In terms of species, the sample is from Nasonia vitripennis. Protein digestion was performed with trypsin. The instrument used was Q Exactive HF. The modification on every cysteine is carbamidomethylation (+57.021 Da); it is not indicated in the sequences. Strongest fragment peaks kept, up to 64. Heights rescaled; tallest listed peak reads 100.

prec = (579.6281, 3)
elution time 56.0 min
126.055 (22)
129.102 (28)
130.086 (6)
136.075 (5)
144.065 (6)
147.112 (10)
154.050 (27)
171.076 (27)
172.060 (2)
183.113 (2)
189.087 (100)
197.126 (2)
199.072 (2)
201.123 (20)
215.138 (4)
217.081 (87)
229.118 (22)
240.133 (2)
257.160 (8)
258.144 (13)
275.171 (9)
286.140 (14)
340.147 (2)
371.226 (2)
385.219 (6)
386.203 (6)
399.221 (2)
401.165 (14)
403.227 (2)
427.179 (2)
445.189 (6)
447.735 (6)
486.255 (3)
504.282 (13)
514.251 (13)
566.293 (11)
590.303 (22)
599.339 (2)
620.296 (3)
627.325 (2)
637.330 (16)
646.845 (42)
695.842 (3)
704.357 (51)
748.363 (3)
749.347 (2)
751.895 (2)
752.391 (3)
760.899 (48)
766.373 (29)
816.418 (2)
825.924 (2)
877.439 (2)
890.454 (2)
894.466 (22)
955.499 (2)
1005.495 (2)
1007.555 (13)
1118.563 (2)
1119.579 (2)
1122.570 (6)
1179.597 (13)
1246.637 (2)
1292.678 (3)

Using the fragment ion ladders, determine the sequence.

The uncharged mass of the precursor at m/z 579.6281 (3+) is 1735.862 Da.

With water plus a proton (19.018) as the starting point, the y ladder from the C-terminus reads:
y1 147.112: +128.094 = K
y2 275.171: +128.059 = Q
y3 403.227: +128.056 = Q
y4 566.293: +163.066 = Y
y5 637.330: +71.037 = A
y6 766.373: +129.043 = E
y7 894.466: +128.093 = K
y8 1007.555: +113.089 = L/I
y9 1122.570: +115.015 = D
y10 1179.597: +57.027 = G
y11 1292.678: +113.081 = L/I
From the last y ion to the intact peptide (MH+): 444.19 = residues left unassigned

b series, read from the N-terminus, beginning at a proton (1.007):
b2 217.081: +216.074 = a gap consistent with D + T, or E + S
b4 445.189: +228.108 = a gap consistent with D + L/I, or E + V, or M + P

So far the sequence reads <gap 216.074><gap 228.108>LGDLKEAYQQK, with masses in place of the unread parts. L = Leu or Ile.

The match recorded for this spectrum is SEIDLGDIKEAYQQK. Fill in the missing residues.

- SE: calculated 216.075, observed 216.074
- ID: calculated 228.111, observed 228.108
The whole peptide comes to 1735.863 Da, against 1735.862 measured.

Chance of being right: 99%
What each peak is: 147.112 -> y1 | 275.171 -> y2 | 403.227 -> y3 | 566.293 -> y4 | 637.330 -> y5 | 766.373 -> y6 | 894.466 -> y7 | 447.735 -> y7(2+) | 1007.555 -> y8 | 504.282 -> y8(2+) | 1122.570 -> y9 | 1179.597 -> y10 | 590.303 -> y10(2+) | 1292.678 -> y11 | 646.845 -> y11(2+) | 704.357 -> y12(2+) | 760.899 -> y13(2+) | 217.081 -> b2 | 445.189 -> b4 | 486.255 -> b9(2+) | 129.102 -> y1-H2O | 130.086 -> y1-NH3 | 257.160 -> y2-H2O | 258.144 -> y2-NH3 | 385.219 -> y3-H2O | 386.203 -> y3-NH3 | 620.296 -> y5-NH3 | 748.363 -> y6-H2O | 749.347 -> y6-NH3 | 877.439 -> y7-NH3 | 695.842 -> y12-NH3(2+) | 751.895 -> y13-H2O(2+) | 752.391 -> y13-NH3(2+) | 816.418 -> y14-H2O(2+) | 199.072 -> b2-H2O | 427.179 -> b4-H2O | 189.087 -> a2 | 201.123 -> int ID-CO | 229.118 -> int ID | 286.140 -> int DLG | 371.226 -> int IKE | 399.221 -> int IDLG | 401.165 -> int DLGD | 136.075 -> Imm-Y